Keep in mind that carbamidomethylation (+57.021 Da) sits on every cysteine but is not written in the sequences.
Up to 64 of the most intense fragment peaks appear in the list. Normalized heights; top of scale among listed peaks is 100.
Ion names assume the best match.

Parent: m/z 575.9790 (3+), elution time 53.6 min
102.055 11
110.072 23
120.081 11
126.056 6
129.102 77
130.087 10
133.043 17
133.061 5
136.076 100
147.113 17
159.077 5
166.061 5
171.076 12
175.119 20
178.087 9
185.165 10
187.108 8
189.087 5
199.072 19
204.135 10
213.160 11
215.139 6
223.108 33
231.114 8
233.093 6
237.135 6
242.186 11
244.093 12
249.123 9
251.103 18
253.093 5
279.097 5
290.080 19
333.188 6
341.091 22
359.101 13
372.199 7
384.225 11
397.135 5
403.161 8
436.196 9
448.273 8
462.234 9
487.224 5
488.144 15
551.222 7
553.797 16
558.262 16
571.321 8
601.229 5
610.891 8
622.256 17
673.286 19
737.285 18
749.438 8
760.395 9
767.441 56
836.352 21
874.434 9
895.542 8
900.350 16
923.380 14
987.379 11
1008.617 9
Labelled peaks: 147.113 = y1; 571.321 = y5; 767.441 = y7; 384.225 = y7++; 895.542 = y8; 448.273 = y8++; 1008.617 = y9; 610.891 = y11++; 129.102 = y1-H2O; 130.087 = y1-NH3; 749.438 = y7-H2O; 199.072 = b2-H2O; 359.101 = b3-H2O; 488.144 = b4-H2O; 601.229 = b5-H2O; 102.055 = a1; 189.087 = a2; 110.072 = imm(H); 133.043 = imm(C(cam))
Candidates, best first:
1. ESCEIVLKPVSHTVK, very likely
Mods: only the fixed ones
Precursor error: +1.2 ppm
Intensity explained: 36%
Bond coverage: 6 of 14
Order taken from the database: E1-E4, I5-V6, P9-V10, S11-V14

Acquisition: The material is from Dreissena rostriformis bugensis. Recorded for this sample: material: digestive gland. Proteins were proteolysed with trypsin. Measured on Q Exactive HF-X.